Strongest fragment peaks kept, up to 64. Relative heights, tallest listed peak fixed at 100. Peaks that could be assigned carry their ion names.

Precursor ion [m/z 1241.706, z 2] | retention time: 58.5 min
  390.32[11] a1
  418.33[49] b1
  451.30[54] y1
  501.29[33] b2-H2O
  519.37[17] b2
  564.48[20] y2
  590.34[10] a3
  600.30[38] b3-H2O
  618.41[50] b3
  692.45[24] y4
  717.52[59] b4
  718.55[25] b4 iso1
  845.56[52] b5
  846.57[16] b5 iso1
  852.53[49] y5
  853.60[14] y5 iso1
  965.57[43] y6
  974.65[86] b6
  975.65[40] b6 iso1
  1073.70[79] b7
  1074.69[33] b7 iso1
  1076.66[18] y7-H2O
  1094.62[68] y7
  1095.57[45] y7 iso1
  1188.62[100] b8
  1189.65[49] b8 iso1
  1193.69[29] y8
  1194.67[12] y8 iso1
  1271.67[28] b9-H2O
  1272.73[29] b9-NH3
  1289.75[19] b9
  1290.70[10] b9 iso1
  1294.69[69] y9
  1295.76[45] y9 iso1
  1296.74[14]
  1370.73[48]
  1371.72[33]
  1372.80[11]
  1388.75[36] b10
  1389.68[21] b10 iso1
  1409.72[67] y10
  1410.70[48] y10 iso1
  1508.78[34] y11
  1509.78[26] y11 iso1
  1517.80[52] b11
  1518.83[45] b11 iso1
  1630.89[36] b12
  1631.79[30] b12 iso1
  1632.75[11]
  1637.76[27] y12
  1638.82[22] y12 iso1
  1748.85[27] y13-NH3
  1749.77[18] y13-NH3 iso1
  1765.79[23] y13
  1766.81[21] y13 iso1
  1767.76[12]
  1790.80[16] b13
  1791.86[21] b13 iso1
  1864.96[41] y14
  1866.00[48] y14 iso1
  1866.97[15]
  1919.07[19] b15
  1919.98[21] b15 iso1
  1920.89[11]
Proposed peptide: (+304.21)-ITVVQEVDTVEIC(+57.02)GALK(+304.21)
Estimated confidence: almost certain, 99%
Modified residues: an iTRAQ 8-plex tag on the N-terminus, carbamidomethylation on C13 and an iTRAQ 8-plex tag on K17 | Calculated monoisotopic mass: 2481.3974 Da | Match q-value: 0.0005 | Protein: Glycerol-3-phosphate dehydrogenase [NAD(+)], cytoplasmic (Gpd1, O35077) | Protein positions: 188-204 | Order not shown by the fragments: G14-A15

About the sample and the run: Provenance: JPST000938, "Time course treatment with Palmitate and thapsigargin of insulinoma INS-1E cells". Organism: Rattus rattus. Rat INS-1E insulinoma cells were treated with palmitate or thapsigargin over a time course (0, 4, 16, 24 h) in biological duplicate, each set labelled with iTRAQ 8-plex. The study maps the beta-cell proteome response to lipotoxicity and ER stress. Sample details: material: INS-1E insulinoma cells; strain: INS-1E. The digest was prepared with trypsin. Measured on LTQ Orbitrap Velos (CID). Fragment m/z values are accurate only to about 0.5.